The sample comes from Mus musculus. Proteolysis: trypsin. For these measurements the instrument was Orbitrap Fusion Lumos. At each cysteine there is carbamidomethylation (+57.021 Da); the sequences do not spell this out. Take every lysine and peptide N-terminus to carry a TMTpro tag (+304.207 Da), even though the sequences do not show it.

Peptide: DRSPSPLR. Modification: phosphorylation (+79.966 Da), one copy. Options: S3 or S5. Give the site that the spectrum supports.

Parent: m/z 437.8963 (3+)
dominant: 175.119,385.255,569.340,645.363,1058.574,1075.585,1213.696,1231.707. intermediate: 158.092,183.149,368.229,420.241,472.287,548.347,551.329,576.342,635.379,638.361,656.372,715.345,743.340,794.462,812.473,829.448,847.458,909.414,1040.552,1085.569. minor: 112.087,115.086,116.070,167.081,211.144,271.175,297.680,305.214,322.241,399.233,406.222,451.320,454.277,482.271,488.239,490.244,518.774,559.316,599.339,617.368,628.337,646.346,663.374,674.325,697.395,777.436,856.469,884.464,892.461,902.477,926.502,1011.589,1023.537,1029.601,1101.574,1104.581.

Localization to S3 is in line with y4 at 472.287, y5 at 569.340 and b3 at 743.340; localization to S5 is not. Answer: S3 (DRS(+79.97)PSPLR).

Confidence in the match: almost certain
Peaks accounted for:
m/z 569.340: y5
m/z 175.119: y1
m/z 385.255: y3
m/z 645.363: b3-H3PO4
m/z 576.342: b2
m/z 368.229: y3-NH3
m/z 420.241: b1
m/z 638.361: y6-H3PO4
m/z 829.448: b5-H3PO4
m/z 794.462: y7-H3PO4
m/z 715.345: a3
m/z 551.329: y5-H2O
m/z 472.287: y4
m/z 909.414: b5-H2O
m/z 548.347: a2
m/z 158.092: y1-NH3
m/z 743.340: b3
m/z 183.149: internal PL-CO
m/z 112.087: imm R-NH3
m/z 559.316: b2-NH3
m/z 305.214: cleaved tag
m/z 211.144: internal PL
m/z 271.175: y2-NH3
m/z 454.277: y4-H2O
m/z 926.502: b6-H3PO4